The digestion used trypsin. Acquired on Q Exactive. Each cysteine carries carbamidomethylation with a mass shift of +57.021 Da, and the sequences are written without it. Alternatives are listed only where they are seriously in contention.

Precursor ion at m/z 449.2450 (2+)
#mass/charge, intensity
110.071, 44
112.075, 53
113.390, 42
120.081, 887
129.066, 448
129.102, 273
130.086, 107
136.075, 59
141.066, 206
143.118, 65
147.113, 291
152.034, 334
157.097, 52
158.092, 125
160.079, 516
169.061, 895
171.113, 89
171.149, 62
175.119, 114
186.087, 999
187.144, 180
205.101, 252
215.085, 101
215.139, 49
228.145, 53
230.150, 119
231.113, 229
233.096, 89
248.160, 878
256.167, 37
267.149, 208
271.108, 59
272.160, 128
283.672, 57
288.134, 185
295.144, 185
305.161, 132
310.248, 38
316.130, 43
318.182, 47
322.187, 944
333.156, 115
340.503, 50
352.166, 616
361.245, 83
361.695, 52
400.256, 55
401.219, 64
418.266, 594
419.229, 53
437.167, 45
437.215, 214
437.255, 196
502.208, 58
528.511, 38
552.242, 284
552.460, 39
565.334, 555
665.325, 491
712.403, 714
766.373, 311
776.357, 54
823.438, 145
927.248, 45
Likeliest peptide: GQFFGITK [99%]
Calculated mass: 896.4756 Da; Explained intensity: 59%; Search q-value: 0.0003; Order taken from the database: G1-Q2
Peak identities: 120.081 is immonium F | 129.102 is y1-H2O | 130.086 is y1-NH3 | 143.118 is internal-GI-CO | 147.113 is y1 | 158.092 is a2 | 169.061 is b2-NH3 | 171.113 is internal-GI | 186.087 is b2 | 187.144 is internal-IT-CO | 215.139 is internal-IT | 230.150 is y2-H2O | 248.160 is y2 | 267.149 is internal-FF-CO | 272.160 is internal-GIT | 295.144 is internal-FF | 305.161 is a3 | 316.130 is b3-NH3 | 318.182 is internal-FGI | 333.156 is b3 | 352.166 is internal-FFG | 361.245 is y3 | 400.256 is y4-H2O | 418.266 is y4 | 419.229 is internal-FGIT | 565.334 is y5 | 712.403 is y6 | 823.438 is y7-NH3